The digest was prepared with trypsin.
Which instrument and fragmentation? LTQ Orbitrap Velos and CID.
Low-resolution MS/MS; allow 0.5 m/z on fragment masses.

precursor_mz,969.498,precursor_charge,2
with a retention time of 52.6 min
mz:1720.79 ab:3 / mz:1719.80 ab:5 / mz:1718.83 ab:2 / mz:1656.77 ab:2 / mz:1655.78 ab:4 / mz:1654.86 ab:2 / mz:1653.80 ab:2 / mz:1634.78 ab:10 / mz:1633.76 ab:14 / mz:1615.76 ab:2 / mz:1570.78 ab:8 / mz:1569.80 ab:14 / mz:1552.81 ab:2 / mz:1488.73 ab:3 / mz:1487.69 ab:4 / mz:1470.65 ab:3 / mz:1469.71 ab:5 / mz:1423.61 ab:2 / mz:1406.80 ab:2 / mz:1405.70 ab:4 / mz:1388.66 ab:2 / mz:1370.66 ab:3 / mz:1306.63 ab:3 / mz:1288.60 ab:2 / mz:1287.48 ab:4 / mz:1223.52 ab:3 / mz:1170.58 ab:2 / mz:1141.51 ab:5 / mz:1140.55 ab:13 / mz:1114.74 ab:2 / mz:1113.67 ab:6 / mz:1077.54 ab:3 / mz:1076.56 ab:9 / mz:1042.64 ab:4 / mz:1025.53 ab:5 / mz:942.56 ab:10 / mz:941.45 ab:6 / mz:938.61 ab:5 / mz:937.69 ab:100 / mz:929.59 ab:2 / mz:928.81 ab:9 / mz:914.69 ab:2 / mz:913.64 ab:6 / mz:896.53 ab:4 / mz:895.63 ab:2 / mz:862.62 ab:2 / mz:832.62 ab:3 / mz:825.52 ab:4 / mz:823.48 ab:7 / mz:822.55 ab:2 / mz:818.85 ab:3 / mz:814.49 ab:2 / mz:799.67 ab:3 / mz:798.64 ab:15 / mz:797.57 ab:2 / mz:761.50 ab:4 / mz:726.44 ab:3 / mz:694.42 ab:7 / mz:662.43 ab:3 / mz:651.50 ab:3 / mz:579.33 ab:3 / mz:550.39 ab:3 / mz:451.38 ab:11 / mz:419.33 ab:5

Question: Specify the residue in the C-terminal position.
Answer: Lysine [K].

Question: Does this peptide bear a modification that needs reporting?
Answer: Affirmative: an iTRAQ 8-plex tag on the N-terminus, carbamidomethylation on C2, oxidation on M3 and an iTRAQ 8-plex tag on K11.

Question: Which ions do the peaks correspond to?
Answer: y_1 451.38, y_2 550.39, y_3 651.50, y_4 798.64, y_5 913.64, y_6 1042.64, y_7 1113.67, b_1 419.33, b_2 579.33, b_3 726.44, b_4 825.52, b_6 1025.53, b_7 1140.55, b_8 1287.48, b_9 1388.66, b_10 1487.69, y_5-H2O 895.63, b_9-H2O 1370.66, b_10-H2O 1469.71, y_4 M+1 799.67, y_5 M+1 914.69, y_7 M+1 1114.74, b_7 M+1 1141.51, b_8 M+1 1288.60, b_10 M+1 1488.73

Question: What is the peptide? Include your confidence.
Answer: (+304.21)-NC(+57.02)M(+15.99)VAEDFTVK(+304.21)
Match confidence: 99%

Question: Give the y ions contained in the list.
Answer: y1, y2, y3, y4, y5, y6 and y7.

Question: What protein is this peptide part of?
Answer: Insulin-like growth factor 1 receptor (Igf1r, P24062, Rattus norvegicus), residues 1141 to 1151.